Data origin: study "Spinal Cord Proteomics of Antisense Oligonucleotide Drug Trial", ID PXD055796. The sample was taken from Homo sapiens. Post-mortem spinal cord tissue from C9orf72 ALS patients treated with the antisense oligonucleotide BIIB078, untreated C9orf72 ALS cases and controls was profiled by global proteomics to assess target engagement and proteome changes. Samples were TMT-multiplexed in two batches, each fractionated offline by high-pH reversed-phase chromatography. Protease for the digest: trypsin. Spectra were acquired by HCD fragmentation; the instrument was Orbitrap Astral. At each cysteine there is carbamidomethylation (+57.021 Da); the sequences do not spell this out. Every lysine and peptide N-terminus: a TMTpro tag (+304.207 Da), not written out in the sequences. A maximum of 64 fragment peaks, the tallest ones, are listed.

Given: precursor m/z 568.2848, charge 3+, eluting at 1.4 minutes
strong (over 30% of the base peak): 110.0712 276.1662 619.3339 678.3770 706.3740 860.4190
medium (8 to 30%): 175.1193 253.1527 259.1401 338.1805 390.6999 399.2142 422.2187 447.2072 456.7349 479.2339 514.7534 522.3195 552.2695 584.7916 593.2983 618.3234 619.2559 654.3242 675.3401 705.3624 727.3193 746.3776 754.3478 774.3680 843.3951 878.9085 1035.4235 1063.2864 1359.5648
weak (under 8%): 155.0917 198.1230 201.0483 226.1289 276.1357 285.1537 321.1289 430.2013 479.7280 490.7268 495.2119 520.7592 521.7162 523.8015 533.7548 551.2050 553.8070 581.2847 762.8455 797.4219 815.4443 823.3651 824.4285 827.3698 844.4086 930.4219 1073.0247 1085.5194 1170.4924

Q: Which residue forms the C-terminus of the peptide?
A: R = arginine.

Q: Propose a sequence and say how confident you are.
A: {"AENSHNAGQVDTR": "firm, 99%"}

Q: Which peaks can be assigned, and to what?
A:
175.1193: y1
276.1662: y2
618.3234: y5
675.3401: y6
338.1805: y6^2
746.3776: y7
860.4190: y8
619.3339: b3
706.3740: b4
422.2187: b5^2
479.2339: b6^2
514.7534: b7^2
1085.5194: b8
259.1401: y2-NH3
843.3951: y8-NH3
490.7268: y9-NH3^2
533.7548: y10-H2O^2
678.3770: a4
285.1537: internal GQV
110.0712: immonium H

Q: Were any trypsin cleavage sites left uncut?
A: Zero.

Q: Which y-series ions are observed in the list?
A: y1, y2, y5, y6, y7 and y8.

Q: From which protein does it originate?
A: Ankyrin repeat and KH domain-containing protein 1 (ANKHD1, Q8IWZ3), residues 195 to 207.